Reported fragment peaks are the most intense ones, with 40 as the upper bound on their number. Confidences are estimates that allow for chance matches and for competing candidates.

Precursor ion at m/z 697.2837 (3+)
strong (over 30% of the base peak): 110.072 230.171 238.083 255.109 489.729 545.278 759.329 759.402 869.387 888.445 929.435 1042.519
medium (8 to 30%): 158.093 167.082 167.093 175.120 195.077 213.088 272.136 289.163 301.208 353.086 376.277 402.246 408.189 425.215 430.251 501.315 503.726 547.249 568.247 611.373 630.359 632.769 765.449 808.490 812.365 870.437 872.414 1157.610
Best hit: (tmt)-AEDS(ph)S(ph)EGHEEEVLGGR
Assignment confidence: firm, 99%
Modified residues: a TMT 6/10/11-plex tag on the N-terminus, phosphorylation on S4 and phosphorylation on S5 | Elemental formula: C75[13C]4H127N22[15N]O39P2 | Calculated monoisotopic mass: 2088.8241 Da | Bond coverage: 10 of 15 | Measured neutral mass: 2088.829 Da | Order taken from the database: S4-H8
Peak identities:
175.120  y1
289.163  y3
402.246  y4
501.315  y5
630.359  y6
759.402  y7
888.445  y8
301.208  b1
430.251  b2
545.278  b3
158.093  y1-NH3
272.136  y3-NH3
870.437  y8-H2O
110.072  immonium H
230.171  intact tag

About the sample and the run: Sampled organism(s): Mus musculus. Experimental condition: strain: C57BL/6J; material: pancreatic islets.